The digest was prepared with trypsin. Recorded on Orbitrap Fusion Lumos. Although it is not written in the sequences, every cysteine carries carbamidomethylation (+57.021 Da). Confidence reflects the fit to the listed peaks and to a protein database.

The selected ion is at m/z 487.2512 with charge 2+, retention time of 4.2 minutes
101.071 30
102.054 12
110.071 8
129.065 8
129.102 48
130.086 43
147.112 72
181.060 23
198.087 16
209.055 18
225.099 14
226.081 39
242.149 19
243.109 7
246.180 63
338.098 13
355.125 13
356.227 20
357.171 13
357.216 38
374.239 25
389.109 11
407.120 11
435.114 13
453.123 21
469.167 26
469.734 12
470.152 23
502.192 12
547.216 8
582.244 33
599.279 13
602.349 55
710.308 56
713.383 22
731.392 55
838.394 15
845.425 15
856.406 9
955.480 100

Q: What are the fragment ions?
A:
- 101.071: a1
- 102.054: imm E
- 129.102: y1-H2O
- 130.086: y1-NH3
- 147.112: y1
- 225.099: b2-H2O
- 226.081: b2-NH3
- 242.149: int LQ
- 243.109: b2
- 246.180: y2
- 355.125: b3-NH3
- 356.227: y3-H2O
- 357.216: y3-NH3
- 374.239: y3
- 469.167: b4-H2O
- 470.152: b4-NH3
- 582.244: b5-H2O
- 602.349: y5
- 710.308: b6-H2O
- 713.383: y6-H2O
- 731.392: y6

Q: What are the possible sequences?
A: QNEDLQVK
Est. probability: 99%
Other contenders: none